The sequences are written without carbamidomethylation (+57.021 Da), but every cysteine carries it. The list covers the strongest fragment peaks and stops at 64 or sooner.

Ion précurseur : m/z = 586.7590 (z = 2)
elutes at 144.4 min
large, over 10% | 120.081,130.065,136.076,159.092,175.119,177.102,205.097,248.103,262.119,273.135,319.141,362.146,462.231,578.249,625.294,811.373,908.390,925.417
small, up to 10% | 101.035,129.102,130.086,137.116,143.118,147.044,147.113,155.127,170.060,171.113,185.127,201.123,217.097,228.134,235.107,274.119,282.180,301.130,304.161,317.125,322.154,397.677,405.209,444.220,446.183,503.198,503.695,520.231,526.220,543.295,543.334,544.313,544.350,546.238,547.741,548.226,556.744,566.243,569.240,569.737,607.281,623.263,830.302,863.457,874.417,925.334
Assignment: [Carbamyl]-GFNWYGTER (99%)
Precursor error: -1.0 ppm
Explained intensity: 74%
Protein: Chromodomain-helicase-DNA-binding protein 1-like (CHD1L, Q86WJ1)
Precursor neutral mass: 1171.503 Da
Order not shown by the fragments: none
Annotation:
b_1	101.035
immonium F	120.081
immonium Y	136.076
immonium W	159.092
y_1	175.119
b_2	248.103
int(FN)	262.119
int(NW-CO)	273.135
int(NW)	301.130
y_2	304.161
b_3	362.146
y_6-NH3++	397.677
y_3	405.209
y_4-H2O	444.220
y_4	462.231
a_4	520.231
b_4	548.226
parent-NH3++	578.249
y_5-H2O	607.281
y_5	625.294
y_6	811.373
y_7-NH3	908.390
y_7	925.417

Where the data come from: The sample is from Homo sapiens. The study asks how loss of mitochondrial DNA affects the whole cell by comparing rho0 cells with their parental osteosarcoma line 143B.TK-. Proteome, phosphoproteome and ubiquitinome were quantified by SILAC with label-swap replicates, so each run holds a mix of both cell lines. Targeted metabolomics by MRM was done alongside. Enzyme used for proteolysis: trypsin. Dissociation method: HCD.